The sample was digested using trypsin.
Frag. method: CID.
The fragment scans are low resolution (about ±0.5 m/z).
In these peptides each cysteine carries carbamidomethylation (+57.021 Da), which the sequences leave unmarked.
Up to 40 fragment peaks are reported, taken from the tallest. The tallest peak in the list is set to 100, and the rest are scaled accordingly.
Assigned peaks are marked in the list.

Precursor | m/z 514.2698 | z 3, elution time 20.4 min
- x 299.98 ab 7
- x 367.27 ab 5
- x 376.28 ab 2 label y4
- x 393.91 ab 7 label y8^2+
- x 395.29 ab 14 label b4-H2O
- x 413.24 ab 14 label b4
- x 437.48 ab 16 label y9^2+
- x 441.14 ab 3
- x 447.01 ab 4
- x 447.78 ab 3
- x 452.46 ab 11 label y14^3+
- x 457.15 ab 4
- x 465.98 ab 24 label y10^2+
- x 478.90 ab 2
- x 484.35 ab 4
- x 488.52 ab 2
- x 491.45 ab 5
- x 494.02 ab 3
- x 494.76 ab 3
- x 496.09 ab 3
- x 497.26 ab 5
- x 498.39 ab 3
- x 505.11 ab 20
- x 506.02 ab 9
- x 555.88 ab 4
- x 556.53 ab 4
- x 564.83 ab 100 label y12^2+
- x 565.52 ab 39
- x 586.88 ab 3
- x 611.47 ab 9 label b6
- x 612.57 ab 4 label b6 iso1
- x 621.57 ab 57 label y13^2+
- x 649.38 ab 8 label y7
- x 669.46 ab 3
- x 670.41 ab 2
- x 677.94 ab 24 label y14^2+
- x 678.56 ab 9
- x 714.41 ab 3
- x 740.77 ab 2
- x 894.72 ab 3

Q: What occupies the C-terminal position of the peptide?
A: Residue: lysine (K).

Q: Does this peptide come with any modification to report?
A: Modifications to report: none.

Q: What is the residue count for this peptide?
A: 16 residues long.

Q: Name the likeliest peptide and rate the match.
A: ADLIVVGSHGESGATK
Reliability: near certain

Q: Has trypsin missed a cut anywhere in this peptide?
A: Missed sites: 0.

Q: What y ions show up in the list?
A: y4, y7, y8, y9, y10, y12, y13 and y14.